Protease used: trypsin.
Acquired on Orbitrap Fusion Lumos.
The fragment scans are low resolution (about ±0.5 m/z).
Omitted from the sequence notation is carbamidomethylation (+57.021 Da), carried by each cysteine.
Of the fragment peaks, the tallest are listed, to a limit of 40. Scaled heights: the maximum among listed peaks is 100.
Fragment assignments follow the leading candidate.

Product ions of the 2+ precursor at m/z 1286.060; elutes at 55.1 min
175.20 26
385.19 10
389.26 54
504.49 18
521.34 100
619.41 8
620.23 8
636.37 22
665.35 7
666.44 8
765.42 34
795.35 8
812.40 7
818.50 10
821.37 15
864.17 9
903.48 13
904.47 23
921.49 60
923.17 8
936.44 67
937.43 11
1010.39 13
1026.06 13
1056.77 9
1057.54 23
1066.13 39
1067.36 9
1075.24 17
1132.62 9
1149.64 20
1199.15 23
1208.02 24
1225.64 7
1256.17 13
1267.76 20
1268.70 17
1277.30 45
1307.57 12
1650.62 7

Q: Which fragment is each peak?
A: 521.34 y4, 936.44 b7, 921.49 y7, 1277.30 parent-H2O++, 1066.13 y17-H2O++, 765.42 y6, 175.20 y1, 904.47 y7-NH3, 1199.15 b19++, 636.37 y5, 1149.64 y9, 1075.24 y17++, 821.37 b6, 903.48 y7-H2O, 1026.06 b16++, 1010.39 y16++, 1307.57 b10, 937.43 b7 iso1, 818.50 y13++, 1132.62 y9-NH3 or y18++, 619.41 y5-NH3, 665.35 b5, 1650.62 b13

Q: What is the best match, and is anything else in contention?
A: FCDELRDQNEDIDREDFAQR (confidence 0.99)

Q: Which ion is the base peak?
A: For m/z 521.34, the assignment is y4: the last 4 residues (FAQR), charge 1+.

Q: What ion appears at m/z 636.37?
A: The ion at m/z 636.37 is y5, corresponding to the last 5 residues (DFAQR), charge 1+.

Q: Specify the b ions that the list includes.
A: b5, b6, b7, b10, b13, b16 and b19.

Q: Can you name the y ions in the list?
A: y1, y4, y5, y6, y7, y9, y13, y16 and y17.